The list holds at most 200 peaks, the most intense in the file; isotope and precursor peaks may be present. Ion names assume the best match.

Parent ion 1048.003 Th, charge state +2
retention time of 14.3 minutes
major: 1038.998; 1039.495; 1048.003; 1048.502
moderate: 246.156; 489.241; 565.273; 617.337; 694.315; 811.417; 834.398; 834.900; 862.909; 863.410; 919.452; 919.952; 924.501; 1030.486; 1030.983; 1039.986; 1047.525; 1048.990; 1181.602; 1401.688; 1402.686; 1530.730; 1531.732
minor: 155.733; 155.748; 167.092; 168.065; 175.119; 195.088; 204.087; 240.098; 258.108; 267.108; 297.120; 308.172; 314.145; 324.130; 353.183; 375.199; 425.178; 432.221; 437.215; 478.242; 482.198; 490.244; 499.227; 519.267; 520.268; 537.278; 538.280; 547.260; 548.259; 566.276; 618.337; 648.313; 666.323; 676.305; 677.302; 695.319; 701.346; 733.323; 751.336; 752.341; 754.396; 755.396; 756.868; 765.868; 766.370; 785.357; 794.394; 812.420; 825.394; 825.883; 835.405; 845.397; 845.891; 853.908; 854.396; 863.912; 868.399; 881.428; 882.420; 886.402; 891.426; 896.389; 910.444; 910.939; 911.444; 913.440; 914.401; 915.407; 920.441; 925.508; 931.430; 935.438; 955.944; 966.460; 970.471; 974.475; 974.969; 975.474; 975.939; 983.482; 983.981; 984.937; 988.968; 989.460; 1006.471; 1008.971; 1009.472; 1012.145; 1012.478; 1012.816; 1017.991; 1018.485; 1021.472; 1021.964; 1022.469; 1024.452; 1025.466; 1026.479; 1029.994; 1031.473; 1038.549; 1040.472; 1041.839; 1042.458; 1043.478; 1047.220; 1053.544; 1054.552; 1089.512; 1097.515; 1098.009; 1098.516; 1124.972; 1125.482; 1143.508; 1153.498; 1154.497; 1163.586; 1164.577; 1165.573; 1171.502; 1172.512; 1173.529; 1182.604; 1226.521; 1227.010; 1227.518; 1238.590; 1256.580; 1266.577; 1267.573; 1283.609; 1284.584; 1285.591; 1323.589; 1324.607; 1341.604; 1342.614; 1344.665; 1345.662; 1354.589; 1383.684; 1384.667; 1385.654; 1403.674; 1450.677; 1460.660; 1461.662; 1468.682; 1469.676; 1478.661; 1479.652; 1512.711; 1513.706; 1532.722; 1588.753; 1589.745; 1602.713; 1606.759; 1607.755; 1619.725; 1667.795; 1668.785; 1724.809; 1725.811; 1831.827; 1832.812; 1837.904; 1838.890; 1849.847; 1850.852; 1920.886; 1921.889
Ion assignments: 1048.00 = p^2, 1048.50 = p^2+i, 1039.50 = p-18^2+i, 1039.00 = p-18^2, 1401.69 = y13, 811.42 = y8, 489.24 = y5, 1530.73 = y14, 862.91 = y16^2, 834.40 = y15^2, 919.45 = y17^2, 1402.69 = y13+i, 694.32 = b6, 919.95 = y17^2+i, 924.50 = y9, 246.16 = y2, 863.41 = y16^2+i, 617.34 = y6, 1181.60 = y11, 565.27 = b5, 1531.73 = y14+i, 834.90 = y15^2+i, 1053.54 = y10, 914.40 = b8, 1171.50 = b10, 1284.58 = b11, 754.40 = y7, 175.12 = y1, 676.31 = b6-18, 1606.76 = b14, 1344.67 = y12, 537.28 = a5, 258.11 = b2, 812.42 = y8+i, 1724.81 = y16, 983.48 = y18^2, 547.26 = b5-18, 1042.46 = b9, 974.97 = y18-17^2, 1182.60 = y11+i, 765.87 = y14^2, 1725.81 = y16+i, 1172.51 = b10+i, 925.51 = y9+i, 1607.76 = b14+i, 1285.59 = b11+i, 1478.66 = b13, 751.34 = b7, 983.98 = y18^2+i, 666.32 = a6, 975.47 = y18-17^2+i, 1054.55 = y10+i, 1849.85 = b17, 1153.50 = b10-18, 240.10 = b2-18, 695.32 = b6+i, 1024.45 = b9-18, 432.22 = y4, 1341.60 = b12, 1588.75 = b14-18, 490.24 = y5+i, 1667.80 = y15, 1479.65 = b13+i, 896.39 = b8-18, 915.41 = b8+i, 886.40 = a8, 618.34 = y6+i, 1850.85 = b17+i, 1266.58 = b11-18, 910.94 = y17-17^2, 1154.50 = b10-18+i, 1668.79 = y15+i, 766.37 = y14^2+i, 1164.58 = y11-17, 1512.71 = y14-18, 1345.66 = y12+i, 1513.71 = y14-18+i, 1384.67 = y13-17, 1837.90 = y17, 677.30 = b6-18+i, 1920.89 = b18, 566.28 = b5+i, 733.32 = b7-18, 1267.57 = b11-18+i, 437.22 = int. LGHE, 324.13 = int. GHE, 974.48 = y18-18^2, 1460.66 = b13-18, 854.40 = y16-17^2, 1921.89 = b18+i, 1342.61 = b12+i, 353.18 = b3-18, 910.44 = y17-18^2, 548.26 = b5-18+i, 863.91 = y16^2+2i, 755.40 = y7+i, 825.88 = y15-17^2, 1589.75 = b14-18+i, 267.11 = int. HE, 911.44 = y17-17^2+i, 1450.68 = a13, 308.17 = int. LGH, 752.34 = b7+i, 1831.83 = b17-18, 195.09 = int. GH, 1532.72 = y14+2i, 167.09 = int. GH-28, 1323.59 = b12-18, 794.39 = y8-17, 853.91 = y16-18^2, 835.41 = y15^2+2i, 1143.51 = a10, 538.28 = a5+i, 1163.59 = y11-18, 756.87 = y14-18^2, 825.39 = y15-18^2, 375.20 = y3, 701.35 = y13^2, 1461.66 = b13-18+i, 1383.68 = y13-18, 1165.57 = y11-17+i
Leading candidate: EQLGHEGYQEIGHKGGEAR (99%)
Elemental formula: C88H135N29O31; Bond coverage: 18 of 18; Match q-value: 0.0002; Source protein: Em-like protein GEA1 (EM1, Q07187); Precursor neutral mass: 2093.991 Da

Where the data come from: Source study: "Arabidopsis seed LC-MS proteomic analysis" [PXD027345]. Sampled organism(s): Arabidopsis thaliana. Proteolysis was carried out with trypsin. Instrument used: Q Exactive HF. Fragmentation used: HCD.